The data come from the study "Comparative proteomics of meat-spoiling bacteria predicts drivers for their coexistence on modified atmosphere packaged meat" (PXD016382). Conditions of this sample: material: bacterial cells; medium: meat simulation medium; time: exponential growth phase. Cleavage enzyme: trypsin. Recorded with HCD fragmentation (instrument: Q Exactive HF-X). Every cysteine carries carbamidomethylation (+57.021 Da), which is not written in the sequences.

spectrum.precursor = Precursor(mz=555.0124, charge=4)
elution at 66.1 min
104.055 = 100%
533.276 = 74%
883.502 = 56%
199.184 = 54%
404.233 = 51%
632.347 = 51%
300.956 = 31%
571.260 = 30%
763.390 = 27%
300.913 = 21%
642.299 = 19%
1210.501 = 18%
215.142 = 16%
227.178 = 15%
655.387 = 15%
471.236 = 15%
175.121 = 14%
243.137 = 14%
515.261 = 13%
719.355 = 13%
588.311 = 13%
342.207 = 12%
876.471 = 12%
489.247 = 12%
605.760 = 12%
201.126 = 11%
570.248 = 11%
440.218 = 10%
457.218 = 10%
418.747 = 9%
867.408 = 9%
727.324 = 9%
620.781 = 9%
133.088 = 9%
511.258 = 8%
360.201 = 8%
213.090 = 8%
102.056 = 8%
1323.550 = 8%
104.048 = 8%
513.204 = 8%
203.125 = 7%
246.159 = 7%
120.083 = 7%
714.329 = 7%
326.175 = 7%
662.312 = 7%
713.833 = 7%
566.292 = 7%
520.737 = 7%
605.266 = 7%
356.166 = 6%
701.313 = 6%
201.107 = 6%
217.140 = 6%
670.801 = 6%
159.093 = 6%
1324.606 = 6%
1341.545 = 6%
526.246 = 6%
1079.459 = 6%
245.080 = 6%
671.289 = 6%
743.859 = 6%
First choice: MPDLNASSVEAAMLMVEGTAR with an aluminium ion in place of three protons (+23.958 Da) (unlocalised) [90%]
Protein match: Large ribosomal subunit protein uL11 (rplK, A0A1D2L494)
Measured neutral mass: 2216.020 Da
Ions assigned:
y1	175.121
y2	246.159
y4	404.233
y5	533.276
y6	632.347
y7	763.390
y8	876.471
b4	457.218
b5	571.260
b6	642.299
b12	1210.501
b13	1341.545
y5-H2O	515.261
y11-H2O²⁺	566.292
b13-H2O	1323.550
a2	201.107
int PD	213.090
int PDL	326.175
int PDLN	440.218
int PDLNA	511.258
imm. E	102.056
imm. M	104.055